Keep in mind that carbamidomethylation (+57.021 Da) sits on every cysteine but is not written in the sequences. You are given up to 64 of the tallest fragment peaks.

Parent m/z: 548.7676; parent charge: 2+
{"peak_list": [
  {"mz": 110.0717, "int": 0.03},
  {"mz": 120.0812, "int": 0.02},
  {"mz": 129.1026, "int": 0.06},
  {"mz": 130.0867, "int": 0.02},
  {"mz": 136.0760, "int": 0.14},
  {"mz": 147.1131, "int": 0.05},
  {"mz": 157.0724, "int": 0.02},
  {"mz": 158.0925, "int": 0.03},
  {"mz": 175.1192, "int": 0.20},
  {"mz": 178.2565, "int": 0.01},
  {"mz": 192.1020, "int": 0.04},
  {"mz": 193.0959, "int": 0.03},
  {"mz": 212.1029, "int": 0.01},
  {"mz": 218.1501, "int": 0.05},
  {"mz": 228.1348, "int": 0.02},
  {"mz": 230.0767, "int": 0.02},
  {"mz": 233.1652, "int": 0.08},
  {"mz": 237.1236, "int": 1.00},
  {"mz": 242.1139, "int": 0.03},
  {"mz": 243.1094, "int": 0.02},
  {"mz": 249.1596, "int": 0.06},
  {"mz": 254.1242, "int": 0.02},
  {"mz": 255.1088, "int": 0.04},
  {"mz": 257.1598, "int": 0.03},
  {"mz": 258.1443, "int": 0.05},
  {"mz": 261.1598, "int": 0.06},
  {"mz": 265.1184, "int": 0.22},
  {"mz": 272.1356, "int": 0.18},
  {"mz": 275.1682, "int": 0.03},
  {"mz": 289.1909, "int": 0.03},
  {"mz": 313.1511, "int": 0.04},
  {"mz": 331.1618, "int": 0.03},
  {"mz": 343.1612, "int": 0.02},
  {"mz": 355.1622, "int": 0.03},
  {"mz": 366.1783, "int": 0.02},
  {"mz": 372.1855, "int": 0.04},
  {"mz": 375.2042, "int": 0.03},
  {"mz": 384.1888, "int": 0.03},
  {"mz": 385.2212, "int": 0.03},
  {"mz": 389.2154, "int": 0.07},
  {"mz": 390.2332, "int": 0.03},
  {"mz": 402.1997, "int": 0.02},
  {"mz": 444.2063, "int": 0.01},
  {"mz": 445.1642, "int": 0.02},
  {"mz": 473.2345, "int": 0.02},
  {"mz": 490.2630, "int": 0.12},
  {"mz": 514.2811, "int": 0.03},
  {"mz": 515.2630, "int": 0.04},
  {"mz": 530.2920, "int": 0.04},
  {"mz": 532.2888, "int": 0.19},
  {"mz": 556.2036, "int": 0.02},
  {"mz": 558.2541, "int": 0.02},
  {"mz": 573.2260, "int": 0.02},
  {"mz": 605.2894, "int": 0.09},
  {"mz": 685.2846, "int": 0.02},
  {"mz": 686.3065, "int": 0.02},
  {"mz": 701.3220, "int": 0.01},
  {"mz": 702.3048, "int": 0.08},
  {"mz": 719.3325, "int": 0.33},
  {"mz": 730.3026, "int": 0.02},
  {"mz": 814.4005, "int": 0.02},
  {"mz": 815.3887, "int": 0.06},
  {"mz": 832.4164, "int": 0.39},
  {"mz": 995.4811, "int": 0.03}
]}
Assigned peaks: 147.1131 y1, 275.1682 y2, 389.2154 y3, 490.2630 y4, 605.2894 y5, 719.3325 y6, 832.4164 y7, 995.4811 y8, 265.1184 b2, 129.1026 y1-H2O, 130.0867 y1-NH3, 257.1598 y2-H2O, 258.1443 y2-NH3, 372.1855 y3-NH3, 473.2345 y4-NH3, 701.3220 y6-H2O, 702.3048 y6-NH3, 814.4005 y7-H2O, 815.3887 y7-NH3, 237.1236 a2, 228.1348 int IN, 230.0767 int ND, 243.1094 int NQ, 343.1612 int IND, 444.2063 int INDT, 136.0760 imm. Y
Proposed sequence: TYINDTNQK (near certain)
Chemical formula: C46H73N13O18
Matched intensity: 65%
Cleavages seen: 8 of 8
Protein's organism: Moorella thermoacetica
Observed mass: 1095.521 Da
Residues whose order the peaks leave open: none

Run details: The sample was obtained from Moorella thermoacetica ATCC 39073. Sample conditions: strain: ATCC 39073. Proteolytic enzyme: trypsin. The mass spectrometer used was Orbitrap Fusion Lumos, with HCD as the fragmentation method.